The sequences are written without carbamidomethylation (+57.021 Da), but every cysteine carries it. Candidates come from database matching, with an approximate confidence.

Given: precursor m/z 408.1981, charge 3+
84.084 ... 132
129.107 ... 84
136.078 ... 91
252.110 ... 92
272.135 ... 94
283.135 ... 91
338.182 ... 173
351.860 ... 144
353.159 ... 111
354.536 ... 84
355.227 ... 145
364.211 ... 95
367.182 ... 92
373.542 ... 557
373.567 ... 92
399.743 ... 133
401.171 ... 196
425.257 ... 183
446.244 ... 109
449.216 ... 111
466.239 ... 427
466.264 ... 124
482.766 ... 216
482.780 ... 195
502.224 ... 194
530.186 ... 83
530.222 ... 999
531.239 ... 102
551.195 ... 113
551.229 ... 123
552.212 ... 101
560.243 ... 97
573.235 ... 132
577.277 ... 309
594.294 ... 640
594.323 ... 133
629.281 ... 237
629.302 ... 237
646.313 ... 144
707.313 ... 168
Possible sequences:
- RDEEVQQYR (99%)
Modified residues: none | Chemical formula: C50H79N17O19 | Precursor mass error: -1.1 ppm | Bond coverage: 6 of 8 | Taxon: Homo sapiens | Order not shown by the fragments: R1-D2, Y8-R9
Ions assigned: 338.182 y2, 466.239 y3, 594.294 y4, 272.135 b2, 401.171 b3, 530.222 b4, 629.281 b5, 449.216 y3-17, 577.277 y4-17, 502.224 a4, 136.078 imm. Y

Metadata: Origin (species): Homo sapiens. Sample details: strain: TIG-120; material: dermal fibroblast cells. Digestion protease: trypsin. The measurements were made on TripleTOF 5600.